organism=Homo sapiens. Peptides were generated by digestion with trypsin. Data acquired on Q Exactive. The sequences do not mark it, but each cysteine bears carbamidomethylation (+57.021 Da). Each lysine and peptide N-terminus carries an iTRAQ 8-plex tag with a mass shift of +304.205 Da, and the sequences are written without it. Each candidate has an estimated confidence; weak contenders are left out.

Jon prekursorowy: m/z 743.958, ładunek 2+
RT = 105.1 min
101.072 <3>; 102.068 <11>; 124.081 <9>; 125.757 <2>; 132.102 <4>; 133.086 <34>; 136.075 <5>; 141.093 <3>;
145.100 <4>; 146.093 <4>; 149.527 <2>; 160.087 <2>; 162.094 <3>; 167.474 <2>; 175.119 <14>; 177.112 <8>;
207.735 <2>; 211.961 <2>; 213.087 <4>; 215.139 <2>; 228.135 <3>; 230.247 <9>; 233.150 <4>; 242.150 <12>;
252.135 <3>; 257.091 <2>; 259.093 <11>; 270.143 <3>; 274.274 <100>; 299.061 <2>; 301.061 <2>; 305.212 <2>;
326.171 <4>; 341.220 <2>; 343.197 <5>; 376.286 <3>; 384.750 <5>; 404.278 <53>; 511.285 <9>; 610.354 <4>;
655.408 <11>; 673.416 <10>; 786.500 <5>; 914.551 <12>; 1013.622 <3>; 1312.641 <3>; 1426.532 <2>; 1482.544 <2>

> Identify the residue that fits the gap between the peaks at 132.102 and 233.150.
A residue mass of 101.048, that of threonine (T), matches the observed gap of 101.048.

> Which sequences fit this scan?
VPATLQVLQTL (almost certain)

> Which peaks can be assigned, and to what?
101.072 imm. Q, 132.102 y1, 215.139 y2-H2O, 233.150 y2, 252.135 internal-PAT-H2O, 270.143 internal-PAT, 305.212 intact tag, 341.220 internal-LQV, 343.197 y3-H2O, 376.286 a1, 404.278 b1, 511.285 internal-PATLQ, 610.354 internal-PATLQV, 655.408 b4-H2O, 673.416 b4, 786.500 b5, 914.551 b6, 1013.622 b7

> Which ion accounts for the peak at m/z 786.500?
mz=786.500; ion=b5; description=the first 5 residues (VPATL), charge 1+

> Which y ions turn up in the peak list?
y1 and y2.

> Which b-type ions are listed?
b1, b4, b5, b6 and b7.

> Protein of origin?
Rho GTPase-activating protein 1 (ARHGAP1, Q07960), residues 350 to 360.